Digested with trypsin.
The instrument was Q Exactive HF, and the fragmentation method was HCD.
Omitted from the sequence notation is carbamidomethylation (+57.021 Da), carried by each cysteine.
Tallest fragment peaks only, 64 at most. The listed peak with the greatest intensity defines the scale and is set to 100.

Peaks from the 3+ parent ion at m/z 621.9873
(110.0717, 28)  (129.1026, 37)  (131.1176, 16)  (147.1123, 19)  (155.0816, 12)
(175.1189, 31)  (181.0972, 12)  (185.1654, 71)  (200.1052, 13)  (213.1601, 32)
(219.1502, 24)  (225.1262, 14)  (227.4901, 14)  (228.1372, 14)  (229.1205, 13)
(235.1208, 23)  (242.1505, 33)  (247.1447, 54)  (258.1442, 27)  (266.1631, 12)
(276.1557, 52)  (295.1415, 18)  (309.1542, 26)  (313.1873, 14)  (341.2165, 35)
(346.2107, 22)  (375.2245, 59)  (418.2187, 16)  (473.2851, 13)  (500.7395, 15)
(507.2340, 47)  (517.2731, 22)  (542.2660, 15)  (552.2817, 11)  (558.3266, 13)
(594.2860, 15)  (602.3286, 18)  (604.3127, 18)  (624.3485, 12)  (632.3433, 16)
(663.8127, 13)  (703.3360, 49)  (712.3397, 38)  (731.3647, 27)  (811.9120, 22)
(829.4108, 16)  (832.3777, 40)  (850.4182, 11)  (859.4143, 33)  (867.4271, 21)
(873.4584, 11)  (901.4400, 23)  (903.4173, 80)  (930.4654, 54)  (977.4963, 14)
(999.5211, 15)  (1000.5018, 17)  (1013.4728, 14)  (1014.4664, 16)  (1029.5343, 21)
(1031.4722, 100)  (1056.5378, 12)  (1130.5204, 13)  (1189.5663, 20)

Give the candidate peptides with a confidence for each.
LQAKPHCVAQEEQGLR
Confidence: 99%

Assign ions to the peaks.
y1 = 175.1189, y4 = 473.2851, y5 = 602.3286, y6 = 731.3647, y7 = 859.4143, y8 = 930.4654, y9 = 1029.5343, y10 = 1189.5663, y11^2 = 663.8127, y12^2 = 712.3397, y14^2 = 811.9120, b2 = 242.1505, b3 = 313.1873, b7^2 = 418.2187, y12-H2O^2 = 703.3360, y15-NH3^2 = 867.4271, b2-NH3 = 225.1262, imm(H) = 110.0717

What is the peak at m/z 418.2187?
m/z 418.2187 is labelled b7^2, which refers to the first 7 residues (LQAKPHC), charge 2+.